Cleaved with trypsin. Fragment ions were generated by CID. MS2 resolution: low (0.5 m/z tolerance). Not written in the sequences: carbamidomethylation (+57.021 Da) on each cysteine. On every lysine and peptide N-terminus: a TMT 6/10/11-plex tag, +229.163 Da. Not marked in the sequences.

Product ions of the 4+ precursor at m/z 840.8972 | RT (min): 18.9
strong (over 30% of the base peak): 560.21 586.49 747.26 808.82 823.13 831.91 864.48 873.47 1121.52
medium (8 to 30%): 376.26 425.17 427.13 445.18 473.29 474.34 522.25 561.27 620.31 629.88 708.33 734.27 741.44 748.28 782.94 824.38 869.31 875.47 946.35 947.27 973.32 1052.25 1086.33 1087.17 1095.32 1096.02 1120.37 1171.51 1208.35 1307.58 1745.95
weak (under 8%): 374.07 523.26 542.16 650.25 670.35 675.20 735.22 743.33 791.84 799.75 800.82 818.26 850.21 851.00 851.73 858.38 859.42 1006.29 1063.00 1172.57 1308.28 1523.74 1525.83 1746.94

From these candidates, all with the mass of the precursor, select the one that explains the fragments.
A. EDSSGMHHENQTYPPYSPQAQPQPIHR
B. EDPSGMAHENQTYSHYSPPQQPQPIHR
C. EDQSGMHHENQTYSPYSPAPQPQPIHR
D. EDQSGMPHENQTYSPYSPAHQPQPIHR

A, that is, EDSSGMHHENQTYPPYSPQAQPQPIHR. Matching b and y ions: 27 for A, 10 for B, 16 for C and 16 for D.

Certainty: high, 99%
Peaks accounted for:
374.07 → y6^2
425.17 → y3
522.25 → y4
523.26 → y4 M+1
586.49 → y10^2
620.31 → b9^2 or a4
629.88 → y11^2
650.25 → y5
708.33 → y18^3
741.44 → b11^2
747.26 → y6
748.28 → y6 M+1
791.84 → b12^2
808.82 → y14^2
818.26 → b6-18
858.38 → y7-17
864.48 → b13-18^2
873.47 → b13^2
875.47 → y7
946.35 → y8
947.27 → y8 M+1
973.32 → b7
1052.25 → b16^2
1063.00 → b26^3
1086.33 → b17-18^2
1095.32 → b17^2
1171.51 → y10
1172.57 → y10 M+1
1208.35 → b19^2
1307.58 → b21^2